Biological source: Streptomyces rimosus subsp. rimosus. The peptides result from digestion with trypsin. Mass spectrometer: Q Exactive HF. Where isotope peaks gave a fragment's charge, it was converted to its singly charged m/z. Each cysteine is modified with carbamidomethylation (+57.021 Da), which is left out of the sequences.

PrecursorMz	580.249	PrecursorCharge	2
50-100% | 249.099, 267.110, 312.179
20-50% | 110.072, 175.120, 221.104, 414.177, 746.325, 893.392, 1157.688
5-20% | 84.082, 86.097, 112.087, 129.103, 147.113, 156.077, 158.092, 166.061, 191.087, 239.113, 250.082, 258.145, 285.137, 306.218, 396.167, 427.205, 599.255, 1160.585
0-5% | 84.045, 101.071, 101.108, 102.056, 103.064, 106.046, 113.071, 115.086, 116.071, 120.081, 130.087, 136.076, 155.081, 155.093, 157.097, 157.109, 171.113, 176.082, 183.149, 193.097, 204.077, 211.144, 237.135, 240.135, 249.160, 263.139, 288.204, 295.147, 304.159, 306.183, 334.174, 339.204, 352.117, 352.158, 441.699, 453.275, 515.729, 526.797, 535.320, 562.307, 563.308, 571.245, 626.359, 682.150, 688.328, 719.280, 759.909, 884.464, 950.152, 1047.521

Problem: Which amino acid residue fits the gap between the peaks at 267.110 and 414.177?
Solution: The gap comes to 147.067. The residue that fits is phenylalanine (F), residue mass 147.068.

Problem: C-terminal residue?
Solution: The residue is arginine (R).

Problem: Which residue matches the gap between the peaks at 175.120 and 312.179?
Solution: The gap is 137.059, which matches histidine (H), residue mass 137.059.

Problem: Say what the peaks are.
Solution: y2 312.179 | b2-H2O 249.099 | b2 267.110 | y7 893.392 | y1 175.120 | y6 746.325 | imm. H 110.072 | b3 414.177 | y5 599.255 | b3-H2O 396.167 | a2 239.113 | y3 427.205 | y1-NH3 158.092 | imm. R-NH3 112.087 | HF internal 285.137 | FF internal 295.147 | precursor-H2O++ 571.245 | imm. F 120.081 | y8++ 515.729 | a1 102.056 | y1-H2O 157.109 | imm. E-H2O 84.045

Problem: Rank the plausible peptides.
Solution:
#1 EHFFGDDHR (secure)

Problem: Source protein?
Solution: Pyruvate dehydrogenase E1 component (aceE1, A0ABY3Z6V9), residues 350 to 358.

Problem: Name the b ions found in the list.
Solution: b2 and b3.

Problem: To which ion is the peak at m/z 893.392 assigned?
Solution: The peak at m/z 893.392 is y7: the last 7 residues (FFGDDHR), charge 1+.